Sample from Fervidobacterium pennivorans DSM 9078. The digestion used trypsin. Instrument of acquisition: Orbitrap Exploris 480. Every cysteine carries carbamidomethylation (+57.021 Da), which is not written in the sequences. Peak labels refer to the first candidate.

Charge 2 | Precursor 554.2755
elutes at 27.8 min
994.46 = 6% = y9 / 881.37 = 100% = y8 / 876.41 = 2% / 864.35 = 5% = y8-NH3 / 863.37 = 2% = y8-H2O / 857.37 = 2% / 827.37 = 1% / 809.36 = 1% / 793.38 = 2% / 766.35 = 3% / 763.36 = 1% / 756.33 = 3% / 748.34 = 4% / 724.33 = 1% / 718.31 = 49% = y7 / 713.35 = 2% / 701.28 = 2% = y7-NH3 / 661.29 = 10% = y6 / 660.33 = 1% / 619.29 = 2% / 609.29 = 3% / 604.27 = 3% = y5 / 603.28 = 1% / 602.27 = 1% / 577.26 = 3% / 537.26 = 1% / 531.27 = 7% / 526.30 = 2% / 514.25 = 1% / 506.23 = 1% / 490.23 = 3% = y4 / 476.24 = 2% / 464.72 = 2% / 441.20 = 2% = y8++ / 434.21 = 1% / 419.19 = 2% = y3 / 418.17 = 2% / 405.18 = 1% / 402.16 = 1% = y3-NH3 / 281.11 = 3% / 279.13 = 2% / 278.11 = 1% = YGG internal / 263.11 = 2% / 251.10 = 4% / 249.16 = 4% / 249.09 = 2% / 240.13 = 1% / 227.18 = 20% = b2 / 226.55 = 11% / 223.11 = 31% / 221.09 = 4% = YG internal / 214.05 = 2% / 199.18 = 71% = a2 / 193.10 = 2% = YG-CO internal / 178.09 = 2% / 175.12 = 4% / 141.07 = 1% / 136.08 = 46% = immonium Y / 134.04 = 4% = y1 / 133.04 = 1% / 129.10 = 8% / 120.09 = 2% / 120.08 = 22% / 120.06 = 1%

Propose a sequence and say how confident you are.
1. LIYGGNARED - 99%

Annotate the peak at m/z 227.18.
That's b2 at m/z 227.18, in other words the first 2 residues (LI), charge 1+.